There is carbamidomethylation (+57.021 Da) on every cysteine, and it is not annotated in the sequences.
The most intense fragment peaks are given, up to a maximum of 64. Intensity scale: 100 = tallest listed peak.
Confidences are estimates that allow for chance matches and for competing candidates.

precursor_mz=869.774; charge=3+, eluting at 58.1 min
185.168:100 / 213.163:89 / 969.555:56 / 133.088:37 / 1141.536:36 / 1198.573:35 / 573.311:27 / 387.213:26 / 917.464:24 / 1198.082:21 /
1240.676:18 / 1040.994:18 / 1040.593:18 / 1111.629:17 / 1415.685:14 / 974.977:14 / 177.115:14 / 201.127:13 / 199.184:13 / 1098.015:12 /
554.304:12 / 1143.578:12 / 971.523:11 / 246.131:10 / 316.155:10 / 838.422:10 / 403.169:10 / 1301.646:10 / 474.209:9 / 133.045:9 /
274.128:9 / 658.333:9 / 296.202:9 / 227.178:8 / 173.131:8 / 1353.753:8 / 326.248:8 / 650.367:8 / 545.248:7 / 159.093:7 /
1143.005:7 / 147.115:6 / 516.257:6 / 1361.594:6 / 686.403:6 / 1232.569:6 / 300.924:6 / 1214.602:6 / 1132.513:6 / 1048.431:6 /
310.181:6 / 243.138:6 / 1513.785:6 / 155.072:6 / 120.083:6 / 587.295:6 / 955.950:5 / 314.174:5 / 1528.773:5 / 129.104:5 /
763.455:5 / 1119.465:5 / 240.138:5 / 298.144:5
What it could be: {"LVISDMDGTFLNSAGDFNRPFYK": 0.99}
Cleavages seen: 15 of 22
Measured neutral mass: 2606.300 Da
Fragment assignments:
mz,ion
120.08,Imm-F
129.10,y1-H2O
147.12,y1
185.17,a2
213.16,b2
298.14,internal-ISD-H2O
310.18,y2
316.16,internal-ISD
326.25,b3
554.30,y4
838.42,y14(2+)
917.46,y16(2+)
971.52,y7
974.98,y17(2+)
1098.02,y19(2+)
1132.51,y20-H2O(2+)
1141.54,y20(2+)
1143.58,y9
1198.08,y21(2+)
1198.57,y21(2+)+i
1214.60,y10
1301.65,y11
1415.69,y12
1528.77,y13

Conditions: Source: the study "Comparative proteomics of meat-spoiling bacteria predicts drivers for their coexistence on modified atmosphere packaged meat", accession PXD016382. Experimental condition: material: bacterial cells; medium: meat simulation medium; time: exponential growth phase. The protein sample was treated with trypsin for digestion. These are HCD spectra acquired on Q Exactive HF-X.